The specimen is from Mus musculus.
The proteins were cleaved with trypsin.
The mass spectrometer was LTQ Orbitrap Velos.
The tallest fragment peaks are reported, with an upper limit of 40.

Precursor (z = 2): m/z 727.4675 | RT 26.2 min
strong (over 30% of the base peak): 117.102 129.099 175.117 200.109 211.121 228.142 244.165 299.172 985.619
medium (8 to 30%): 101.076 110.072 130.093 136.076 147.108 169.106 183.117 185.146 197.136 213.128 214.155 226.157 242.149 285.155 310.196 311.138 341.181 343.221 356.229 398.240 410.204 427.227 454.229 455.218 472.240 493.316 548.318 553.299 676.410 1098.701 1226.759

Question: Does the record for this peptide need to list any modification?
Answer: Negative.

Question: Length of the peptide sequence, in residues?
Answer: It contains 12 residues.

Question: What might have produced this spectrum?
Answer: VKQLPLVKPYLR
Match confidence: 99%

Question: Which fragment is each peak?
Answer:
- 175.117: y1
- 548.318: y4
- 676.410: y5
- 985.619: y8
- 493.316: y8++
- 1098.701: y9
- 1226.759: y10
- 356.229: b3
- 136.076: imm(Y)

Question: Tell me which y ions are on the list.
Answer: y1, y4, y5, y8, y9 and y10.

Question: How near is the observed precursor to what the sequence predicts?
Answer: A theoretical m/z of 727.4663 puts the error at +1.6 ppm.

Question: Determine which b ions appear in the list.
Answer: b3.